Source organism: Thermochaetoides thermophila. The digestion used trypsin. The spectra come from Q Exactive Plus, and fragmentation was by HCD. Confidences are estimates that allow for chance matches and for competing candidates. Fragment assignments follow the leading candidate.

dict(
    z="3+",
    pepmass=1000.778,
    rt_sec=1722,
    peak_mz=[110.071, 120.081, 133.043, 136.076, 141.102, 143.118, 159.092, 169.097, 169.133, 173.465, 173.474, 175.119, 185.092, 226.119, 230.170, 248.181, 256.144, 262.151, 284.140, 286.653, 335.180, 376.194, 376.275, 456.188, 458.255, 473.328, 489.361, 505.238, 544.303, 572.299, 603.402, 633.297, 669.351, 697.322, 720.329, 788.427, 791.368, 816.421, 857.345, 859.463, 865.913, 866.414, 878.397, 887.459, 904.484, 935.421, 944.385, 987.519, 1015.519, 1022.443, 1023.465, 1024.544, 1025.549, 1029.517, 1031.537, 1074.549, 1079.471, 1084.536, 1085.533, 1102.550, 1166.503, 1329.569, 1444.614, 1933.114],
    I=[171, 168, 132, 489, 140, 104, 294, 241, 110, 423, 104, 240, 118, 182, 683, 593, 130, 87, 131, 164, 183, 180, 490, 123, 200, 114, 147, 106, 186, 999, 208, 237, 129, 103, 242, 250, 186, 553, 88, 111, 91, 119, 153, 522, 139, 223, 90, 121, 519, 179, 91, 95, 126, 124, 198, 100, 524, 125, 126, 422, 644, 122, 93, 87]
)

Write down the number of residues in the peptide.
It has 27 residues.

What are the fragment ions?
175.119 y1
262.151 y2
376.194 y3
505.238 y4
633.297 y6
720.329 y7
791.368 y8
878.397 y9
935.421 y10
1022.443 y11
1079.471 y12
1166.503 y13
1329.569 y14
458.255 b2
572.299 b3
669.351 b4
816.421 b5
887.459 b6
1015.519 b7
1102.550 b8
1084.536 b8-18
1085.533 b8-17
544.303 a3
788.427 a5
859.463 a6
987.519 a7
1074.549 a8
185.092 int(SP)
256.144 int(PW-28)
284.140 int(PW)
456.188 int(PWGD)
120.081 immonium F
136.076 immonium Y
159.092 immonium W
230.170 tag ion

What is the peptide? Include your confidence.
[TMT6plex]-NNNPFAQSPWGDNYSGSGSASGAENSR (prob. 0.99)